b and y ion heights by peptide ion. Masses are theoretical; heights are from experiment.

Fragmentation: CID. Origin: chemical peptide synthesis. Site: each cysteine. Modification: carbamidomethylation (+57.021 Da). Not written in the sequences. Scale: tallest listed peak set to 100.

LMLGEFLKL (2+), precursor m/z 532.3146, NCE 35
245.132 / 32.9 [b2]
260.197 / 10.3 [y2]
325.200 / 0.1 [y5²⁺]
353.710 / 0.1 [y6²⁺]
358.216 / 8.1 [b3]
373.281 / 3.9 [y3]
410.252 / 5.5 [y7²⁺]
415.237 / 1.7 [b4]
466.767 / 16.5 [b8²⁺]
475.773 / 6.4 [y8²⁺]
520.349 / 5.8 [y4]
544.280 / 6.7 [b5]
649.392 / 3.6 [y5]
691.348 / 3.9 [b6]
706.413 / 31.6 [y6]
804.432 / 22.2 [b7]
819.497 / 100.0 [y7]
932.527 / 15.7 [b8]
950.538 / 4.4 [y8]

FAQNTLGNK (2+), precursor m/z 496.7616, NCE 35
147.113 / 2.0 [y1]
216.134 / 1.3 [y4²⁺]
219.113 / 33.7 [b2]
261.156 / 5.7 [y2]
318.177 / 34.6 [y3]
347.171 / 16.2 [b3]
387.709 / 61.7 [y7²⁺]
423.227 / 12.7 [y8²⁺]
431.261 / 17.2 [y4]
461.214 / 12.0 [b4]
532.309 / 19.2 [y5]
562.262 / 9.4 [b5]
646.352 / 68.3 [y6]
675.346 / 15.1 [b6]
732.367 / 3.3 [b7]
774.410 / 100.0 [y7]
845.448 / 18.8 [y8]
846.410 / 10.4 [b8]

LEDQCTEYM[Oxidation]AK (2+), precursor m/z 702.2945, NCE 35
218.150 / 5.7 [y2]
243.134 / 28.5 [b2]
329.149 / 0.3 [y5²⁺]
358.161 / 15.7 [b3]
365.185 / 23.4 [y3]
379.673 / 0.5 [y6²⁺]
459.688 / 3.3 [y7²⁺]
486.219 / 20.1 [b4]
523.718 / 8.6 [y8²⁺]
528.249 / 64.4 [y4]
581.231 / 27.0 [y9²⁺]
646.250 / 29.0 [b5]
657.291 / 38.9 [y5]
747.298 / 6.8 [b6]
758.339 / 79.2 [y6]
876.340 / 14.8 [b7]
918.370 / 100.0 [y7]
1039.404 / 9.7 [b8]
1046.428 / 22.8 [y8]
1161.455 / 94.0 [y9]
1186.439 / 8.6 [b9]
1257.476 / 8.5 [b10]
1290.498 / 3.2 [y10]

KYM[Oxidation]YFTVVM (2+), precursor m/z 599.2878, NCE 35
249.127 / 18.1 [y2]
292.166 / 0.3 [b2]
348.195 / 1.6 [y3]
375.170 / 0.2 [b5²⁺]
425.694 / 0.4 [b6²⁺]
439.201 / 3.4 [b3]
449.243 / 5.0 [y4]
475.228 / 18.8 [b7²⁺]
524.762 / 100.0 [b8²⁺]
602.264 / 0.1 [b4]
749.333 / 7.7 [b5]
759.375 / 2.6 [y6]
850.380 / 5.0 [b6]
906.410 / 0.3 [y7]
949.449 / 60.4 [b7]
1048.517 / 39.2 [b8]
1069.473 / 0.1 [y8]

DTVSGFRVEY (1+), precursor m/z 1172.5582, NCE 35
403.182 / 0.3 [b4]
410.192 / 0.1 [y3]
460.204 / 0.4 [b5]
566.293 / 0.8 [y4]
607.272 / 1.1 [b6]
713.362 / 1.2 [y5]
763.373 / 7.8 [b7]
770.383 / 2.5 [y6]
857.415 / 2.0 [y7]
862.442 / 2.3 [b8]
956.484 / 3.0 [y8]
991.484 / 24.6 [b9]
1057.531 / 100.0 [y9]

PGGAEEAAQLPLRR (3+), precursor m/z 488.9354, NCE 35
155.081 / 2.2 [b2]
166.114 / 0.2 [y2²⁺]
175.119 / 1.2 [y1]
212.103 / 2.2 [b3]
271.182 / 1.6 [y4²⁺]
283.140 / 2.6 [b4]
327.724 / 1.3 [y5²⁺]
331.220 / 0.2 [y2]
391.753 / 0.6 [y6²⁺]
412.183 / 1.9 [b5]
427.272 / 3.2 [y7²⁺]
444.304 / 0.6 [y3]
462.791 / 11.5 [y8²⁺]
527.312 / 10.9 [y9²⁺]
541.225 / 3.3 [b6]
541.357 / 3.3 [y4]
591.833 / 15.4 [y10²⁺]
612.262 / 1.2 [b7]
627.352 / 7.5 [y11²⁺]
645.844 / 2.8 [b13²⁺]
654.441 / 1.3 [y5]
655.862 / 27.9 [y12²⁺]
683.299 / 0.9 [b8]
684.373 / 100.0 [y13²⁺]
782.500 / 0.1 [y6]
811.358 / 1.6 [b9]
924.442 / 0.3 [b10]
924.574 / 0.3 [y8]

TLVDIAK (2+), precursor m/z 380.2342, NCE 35
147.113 / 0.5 [y1]
215.139 / 33.6 [b2]
218.150 / 0.3 [y2]
273.168 / 0.1 [y5²⁺]
314.207 / 2.1 [b3]
329.710 / 0.9 [y6²⁺]
331.234 / 1.3 [y3]
429.234 / 0.9 [b4]
446.261 / 5.7 [y4]
542.318 / 0.3 [b5]
545.329 / 100.0 [y5]
613.356 / 0.6 [b6]
658.413 / 1.5 [y6]

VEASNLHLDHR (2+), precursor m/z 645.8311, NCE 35
229.118 / 2.2 [b2]
300.155 / 1.4 [b3]
312.178 / 74.4 [y2]
339.178 / 0.4 [y5²⁺]
376.190 / 0.1 [b7²⁺]
387.187 / 0.7 [b4]
427.205 / 7.4 [y3]
452.741 / 2.0 [y7²⁺]
496.257 / 6.7 [y8²⁺]
501.230 / 1.8 [b5]
531.776 / 43.7 [y9²⁺]
540.289 / 11.2 [y4]
596.297 / 7.3 [y10²⁺]
614.314 / 5.3 [b6]
677.348 / 23.4 [y5]
751.373 / 18.1 [b7]
790.432 / 8.4 [y6]
864.457 / 10.6 [b8]
904.475 / 3.7 [y7]
979.484 / 100.0 [b9]
991.507 / 3.7 [y8]
1062.544 / 6.5 [y9]
1116.543 / 6.3 [b10]
1191.587 / 0.4 [y10]

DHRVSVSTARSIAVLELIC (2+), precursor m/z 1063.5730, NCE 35
405.217 / 0.1 [y3]
409.194 / 0.2 [b3]
477.244 / 0.1 [b9²⁺]
508.263 / 0.1 [b4]
534.259 / 0.1 [y4]
555.294 / 0.1 [b10²⁺]
587.337 / 0.1 [y10²⁺]
595.295 / 0.2 [b5]
647.343 / 0.3 [y5]
655.352 / 0.1 [b12²⁺]
673.379 / 0.3 [y12²⁺]
694.363 / 0.1 [b6]
740.405 / 0.2 [b14²⁺]
746.412 / 0.3 [y6]
766.429 / 0.1 [y14²⁺]
781.395 / 0.2 [b7]
796.947 / 0.3 [b15²⁺]
817.449 / 0.3 [y7]
859.479 / 0.2 [y16²⁺]
861.468 / 2.1 [b16²⁺]
882.443 / 0.2 [b8]
918.010 / 1.8 [b17²⁺]
930.533 / 0.2 [y8]
937.530 / 1.6 [y17²⁺]
953.480 / 0.5 [b9]
974.552 / 2.8 [b18²⁺]
1006.060 / 100.0 [y18²⁺]
1109.581 / 0.3 [b10]
1173.666 / 0.2 [y10]
1196.613 / 0.4 [b11]
1244.703 / 0.4 [y11]
1309.697 / 0.2 [b12]
1345.751 / 0.2 [y12]
1380.734 / 0.1 [b13]
1432.783 / 0.4 [y13]
1479.803 / 0.1 [b14]
1531.851 / 0.2 [y14]
1592.887 / 0.1 [b15]
1618.883 / 0.3 [y15]
1717.952 / 0.6 [y16]
1835.013 / 0.1 [b17]

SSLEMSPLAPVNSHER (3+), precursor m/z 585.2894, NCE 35
175.071 / 1.4 [b2]
175.119 / 1.4 [y1]
221.114 / 0.2 [y3²⁺]
264.630 / 0.2 [y4²⁺]
288.155 / 3.4 [b3]
304.162 / 0.6 [y2]
321.651 / 0.7 [y5²⁺]
371.186 / 1.4 [y6²⁺]
417.198 / 13.8 [b4]
419.712 / 13.6 [y7²⁺]
441.220 / 0.9 [y3]
455.230 / 4.1 [y8²⁺]
548.238 / 12.7 [b5]
560.299 / 49.3 [y10²⁺]
603.815 / 51.0 [y11²⁺]
635.271 / 6.8 [b6]
642.295 / 1.8 [y5]
669.335 / 73.2 [y12²⁺]
725.853 / 2.2 [b14²⁺]
732.323 / 1.1 [b7]
733.856 / 100.0 [y13²⁺]
741.364 / 0.9 [y6]
790.375 / 51.7 [b15²⁺]
790.398 / 51.7 [y14²⁺]
833.914 / 1.4 [y15²⁺]
838.417 / 11.6 [y7]
845.407 / 1.3 [b8]
909.454 / 2.5 [y8]
916.444 / 1.7 [b9]
1013.497 / 0.2 [b10]
1022.538 / 0.6 [y9]
1112.566 / 0.1 [b11]
1119.591 / 0.3 [y10]
1206.623 / 0.1 [y11]
1337.663 / 0.1 [y12]

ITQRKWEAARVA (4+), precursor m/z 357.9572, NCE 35
173.116 / 0.1 [y3²⁺]
189.123 / 0.1 [y2]
215.139 / 0.9 [b2]
244.153 / 0.2 [y5²⁺]
250.153 / 0.2 [b4²⁺]
271.829 / 0.1 [b6³⁺]
310.843 / 0.4 [y8³⁺]
314.200 / 0.3 [b5²⁺]
314.843 / 0.7 [b7³⁺]
338.522 / 2.6 [b8³⁺]
345.224 / 1.6 [y3]
362.877 / 0.1 [y9³⁺]
401.714 / 0.4 [y7²⁺]
405.563 / 10.9 [y10³⁺]
414.235 / 2.2 [b10³⁺]
416.262 / 3.0 [y4]
439.246 / 100.0 [y11³⁺]
447.258 / 1.7 [b11³⁺]
465.761 / 0.2 [y8²⁺]
471.761 / 1.4 [b7²⁺]
487.299 / 1.5 [y5]
499.299 / 0.1 [b4]
507.280 / 1.0 [b8²⁺]
542.799 / 0.1 [b9²⁺]
543.812 / 0.1 [y9²⁺]
607.841 / 0.1 [y10²⁺]
616.341 / 0.1 [y6]
620.849 / 0.1 [b10²⁺]
627.394 / 0.1 [b5]
658.365 / 0.1 [y11²⁺]
802.421 / 0.1 [y7]
813.473 / 0.1 [b6]

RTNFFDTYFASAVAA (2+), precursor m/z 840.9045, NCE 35
258.156 / 0.2 [b2]
331.198 / 1.3 [y4]
372.199 / 0.9 [b3]
418.230 / 0.2 [y5]
489.267 / 1.7 [y6]
519.267 / 1.5 [b4]
523.241 / 1.0 [b8²⁺]
596.775 / 3.0 [b9²⁺]
632.293 / 1.0 [b10²⁺]
636.335 / 2.8 [y7]
675.809 / 16.5 [b11²⁺]
711.328 / 11.0 [b12²⁺]
760.862 / 100.0 [b13²⁺]
781.363 / 8.0 [b6]
796.381 / 96.3 [b14²⁺]
799.398 / 7.1 [y8]
882.410 / 3.5 [b7]
900.446 / 1.6 [y9]
1015.473 / 0.4 [y10]
1045.474 / 6.3 [b8]
1162.542 / 1.5 [y11]
1192.542 / 7.4 [b9]
1263.579 / 0.8 [b10]
1309.610 / 0.3 [y12]
1350.611 / 7.3 [b11]
1421.648 / 0.2 [b12]
1423.653 / 0.3 [y13]
1520.717 / 0.5 [b13]
1591.754 / 0.1 [b14]